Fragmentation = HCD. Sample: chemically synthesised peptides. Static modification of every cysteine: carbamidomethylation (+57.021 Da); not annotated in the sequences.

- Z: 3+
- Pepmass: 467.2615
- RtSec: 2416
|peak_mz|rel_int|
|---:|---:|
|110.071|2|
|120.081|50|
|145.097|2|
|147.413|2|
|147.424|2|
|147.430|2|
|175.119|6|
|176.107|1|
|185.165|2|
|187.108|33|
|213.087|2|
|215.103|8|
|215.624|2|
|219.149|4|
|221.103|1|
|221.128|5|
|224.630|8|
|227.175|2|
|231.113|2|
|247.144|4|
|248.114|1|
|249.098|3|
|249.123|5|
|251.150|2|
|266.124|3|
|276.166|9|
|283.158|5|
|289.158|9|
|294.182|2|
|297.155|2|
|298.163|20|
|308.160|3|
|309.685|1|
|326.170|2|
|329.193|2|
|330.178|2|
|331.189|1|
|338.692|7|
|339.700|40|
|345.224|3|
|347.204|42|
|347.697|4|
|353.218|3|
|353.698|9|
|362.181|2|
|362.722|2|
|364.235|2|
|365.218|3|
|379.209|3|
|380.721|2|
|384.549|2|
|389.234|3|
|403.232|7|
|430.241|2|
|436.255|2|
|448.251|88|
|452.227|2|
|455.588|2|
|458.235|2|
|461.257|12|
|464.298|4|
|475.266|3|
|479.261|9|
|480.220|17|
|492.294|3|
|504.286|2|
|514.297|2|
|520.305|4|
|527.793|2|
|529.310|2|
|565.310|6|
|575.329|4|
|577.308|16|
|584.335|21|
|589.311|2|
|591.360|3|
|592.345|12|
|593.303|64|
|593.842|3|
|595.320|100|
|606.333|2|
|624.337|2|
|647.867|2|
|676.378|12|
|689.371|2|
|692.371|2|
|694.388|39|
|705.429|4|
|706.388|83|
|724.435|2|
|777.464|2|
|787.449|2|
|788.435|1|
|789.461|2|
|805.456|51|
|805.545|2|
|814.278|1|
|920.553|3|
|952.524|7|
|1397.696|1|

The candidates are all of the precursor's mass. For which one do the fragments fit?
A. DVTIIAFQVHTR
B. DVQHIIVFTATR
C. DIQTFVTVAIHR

Answer: B
Matching the b and y ions to the spectrum gives 3 for A, 20 for B and 1 for C.

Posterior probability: 99%
Peaks accounted for: 110.071 is immonium H, 120.081 is immonium F, 175.119 is y1, 187.108 is a2, 215.103 is b2, 215.624 is y4-H2O^2+, 219.149 is int(VF-CO), 221.128 is int(FT-CO), 224.630 is y4^2+, 227.175 is int(II), 231.113 is int(FT-H2O), 247.144 is int(VF), 249.123 is int(FT), 251.150 is int(HI), 266.124 is int(QH), 276.166 is y2, 289.158 is y5-H2O^2+, 297.155 is b5^2+, 298.163 is y5^2+, 329.193 is y3-H2O, 330.178 is y3-NH3, 338.692 is y6-H2O^2+, 347.204 is y3, 347.697 is y6^2+, 353.698 is b6^2+, 364.235 is int(HII), 379.209 is int(QHI), 403.232 is b7^2+, 430.241 is y4-H2O, 448.251 is y4, 452.227 is a4, 461.257 is precursor-H2O^3+, 480.220 is b4, 492.294 is int(QHII), 520.305 is y9-H2O^2+, 529.310 is y9^2+, 565.310 is a5, 577.308 is y5-H2O, 584.335 is y10-H2O^2+, 593.303 is b5, 595.320 is y5, 676.378 is y6-H2O, 694.388 is y6, 706.388 is b6, 777.464 is a7, 787.449 is b7-H2O, 788.435 is b7-NH3, 789.461 is y7-H2O, 805.456 is b7, 920.553 is y8, 952.524 is b8